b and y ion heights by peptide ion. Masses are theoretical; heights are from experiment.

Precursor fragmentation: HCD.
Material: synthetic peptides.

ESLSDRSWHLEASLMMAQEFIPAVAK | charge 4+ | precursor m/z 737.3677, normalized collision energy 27
147.113 9 y1
218.150 9 y2
243.158 3 y5²⁺
317.218 3 y3
388.255 3 y4
485.308 71 y5
501.785 9 y9²⁺
537.303 3 y10²⁺
598.392 24 y6
606.294 3 b10²⁺
648.970 5 b17³⁺
670.815 6 b11²⁺
706.334 8 b12²⁺
734.670 8 b19³⁺
745.461 67 y7
749.850 21 b13²⁺
806.392 48 b14²⁺
871.912 100 b15²⁺
874.503 47 y8
910.440 3 b24³⁺
937.432 55 b16²⁺
972.951 29 b17²⁺
1002.562 12 y9
1036.980 11 b18²⁺
1073.599 6 y10
1098.496 3 b9
1101.501 9 b19²⁺
1175.036 6 b20²⁺
1231.578 3 b21²⁺
1280.104 3 b22²⁺
1340.623 3 b11

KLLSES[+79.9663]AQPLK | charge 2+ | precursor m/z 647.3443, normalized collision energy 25
147.113 32 y1
242.186 23 b2
260.197 11 y2
355.270 24 b3
357.250 100 y3
485.308 14 y4
517.750 8 b9²⁺
556.345 22 y5
571.345 11 b5
723.344 13 y6
937.439 72 b8
939.418 47 y8
1052.502 62 y9
1147.576 27 b10
1165.586 27 y10

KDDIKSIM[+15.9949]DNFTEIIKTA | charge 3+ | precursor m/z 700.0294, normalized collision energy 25
191.103 64 y2
244.129 8 b2
319.198 79 y3
344.187 6 b6²⁺
359.156 21 b3
432.282 23 y4
472.240 19 b4
531.760 28 b9²⁺
545.366 13 y5
588.782 11 b10²⁺
600.335 9 b5
662.316 26 b11²⁺
674.408 28 y6
712.840 21 b12²⁺
775.456 32 y7
777.361 75 b13²⁺
813.924 9 y14²⁺
833.903 94 b14²⁺
870.466 17 y15²⁺
890.445 100 b15²⁺
922.524 17 y8
927.979 8 y16²⁺
947.487 8 b8
954.493 38 b16²⁺
985.493 40 y17²⁺
1036.567 11 y9

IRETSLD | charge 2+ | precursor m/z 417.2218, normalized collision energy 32
134.045 50 y1
247.129 7 y2
270.192 5 b2
399.235 4 b3
500.283 10 b4
587.315 100 b5
700.399 21 b6
720.352 3 y6

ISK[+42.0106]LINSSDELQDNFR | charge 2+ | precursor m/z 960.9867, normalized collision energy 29
175.119 14 y1
201.123 2 b2
322.187 9 y2
371.229 99 b3
436.230 36 y3
484.313 68 b4
551.257 19 y4
597.397 12 b5
679.316 19 y5
711.440 4 b6
792.400 19 y6
798.472 3 b7
904.445 3 y15²⁺
921.442 20 y7
1036.469 16 y8
1123.501 33 y9
1210.533 58 y10
1324.576 100 y11
1437.661 63 y12
1550.745 22 y13

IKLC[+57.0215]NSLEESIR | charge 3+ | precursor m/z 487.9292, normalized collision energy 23
175.119 8 y1
242.186 5 b2
252.642 1 y4²⁺
288.203 4 y2
317.164 5 y5²⁺
355.270 1 b3
358.692 16 b6²⁺
373.706 3 y6²⁺
375.235 18 y3
415.234 5 b7²⁺
417.222 1 y7²⁺
479.755 5 b8²⁺
504.278 45 y4
515.301 2 b4
544.276 1 b9²⁺
554.259 2 y9²⁺
610.801 6 y10²⁺
629.344 3 b5
633.320 100 y5
674.848 10 y11²⁺
716.376 30 b6
746.404 9 y6
829.460 12 b7
833.436 2 y7
947.479 2 y8
958.503 4 b8